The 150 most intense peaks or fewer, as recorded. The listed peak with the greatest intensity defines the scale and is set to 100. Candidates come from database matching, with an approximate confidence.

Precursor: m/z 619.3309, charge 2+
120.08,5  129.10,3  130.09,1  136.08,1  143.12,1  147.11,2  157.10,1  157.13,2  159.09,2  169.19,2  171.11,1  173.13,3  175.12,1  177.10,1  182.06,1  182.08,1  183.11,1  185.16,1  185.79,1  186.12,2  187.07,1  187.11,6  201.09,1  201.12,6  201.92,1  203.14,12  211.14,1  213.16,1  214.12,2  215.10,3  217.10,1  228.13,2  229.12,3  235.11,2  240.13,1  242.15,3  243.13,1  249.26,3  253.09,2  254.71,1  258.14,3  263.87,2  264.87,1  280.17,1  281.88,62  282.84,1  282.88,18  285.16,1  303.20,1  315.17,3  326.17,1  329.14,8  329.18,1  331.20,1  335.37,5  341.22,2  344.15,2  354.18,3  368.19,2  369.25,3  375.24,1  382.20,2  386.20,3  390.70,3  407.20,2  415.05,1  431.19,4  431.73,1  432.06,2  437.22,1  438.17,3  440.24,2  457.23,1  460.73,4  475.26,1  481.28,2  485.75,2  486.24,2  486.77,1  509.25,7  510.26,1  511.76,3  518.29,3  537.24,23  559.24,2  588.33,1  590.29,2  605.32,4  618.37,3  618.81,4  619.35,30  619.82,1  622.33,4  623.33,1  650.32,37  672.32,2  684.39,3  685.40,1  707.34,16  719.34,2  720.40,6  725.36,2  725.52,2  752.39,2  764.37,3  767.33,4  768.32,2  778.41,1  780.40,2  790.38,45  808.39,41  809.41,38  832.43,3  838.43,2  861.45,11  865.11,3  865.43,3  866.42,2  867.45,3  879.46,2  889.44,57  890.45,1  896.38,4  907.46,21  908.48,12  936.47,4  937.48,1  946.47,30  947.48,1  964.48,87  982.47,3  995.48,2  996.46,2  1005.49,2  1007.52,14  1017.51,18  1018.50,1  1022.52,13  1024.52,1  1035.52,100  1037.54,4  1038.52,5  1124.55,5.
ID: HDANVIGTVGAIA 99%
Mods: none; Error: +0.8 ppm; Cleavages seen: 9 of 12; Measured neutral mass: 1236.647 Da; Peptide ends: one end was not made by the enzyme
Interpreted peaks:
| m/z | ion |
|---|---|
| 129.10 | int. VG-CO |
| 143.12 | int. IG-CO |
| 157.10 | int. VG |
| 171.11 | int. IG |
| 173.13 | int. TV-CO |
| 183.11 | int. TV-H2O |
| 185.16 | int. VI-CO |
| 186.12 | int. NV-CO |
| 187.07 | int. DA |
| 201.12 | int. TV |
| 203.14 | y2 |
| 213.16 | int. VI |
| 214.12 | int. NV |
| 228.13 | int. VGA |
| 240.13 | int. GTV-H2O |
| 242.15 | int. GAI |
| 253.09 | b2 |
| 258.14 | int. GTV |
| 285.16 | int. ANV |
| 315.17 | int. GTVG |
| 329.18 | int. TVGA |
| 331.20 | y4 |
| 341.22 | int. VGAI |
| 354.18 | b7^2+ |
| 438.17 | b4 |
| 509.25 | a5 |
| 537.24 | b5 |
| 588.33 | y7 |
| 622.33 | a6 |
| 623.33 | a6 13C |
| 650.32 | b6 |
| 707.34 | b7 |
| 790.38 | b8-H2O |
| 808.39 | b8 |
| 889.44 | b9-H2O |
| 890.45 | b9-H2O 13C |
| 907.46 | b9 |
| 946.47 | b10-H2O |
| 947.48 | b10-H2O 13C |
| 964.48 | b10 |
| 1007.52 | a11 |
| 1017.51 | b11-H2O |
| 1018.50 | b11-H2O 13C |
| 1035.52 | b11 |

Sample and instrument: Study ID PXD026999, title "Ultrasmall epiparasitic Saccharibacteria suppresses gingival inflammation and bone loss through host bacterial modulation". The specimen is from Schaalia odontolytica. The sample: material: cell wall; medium: brain heart infusion (BHI) broth; time: 24 h growth; extract: mutanolysin-released cell wall proteins. Proteolysis: trypsin. Instrument: Orbitrap Fusion.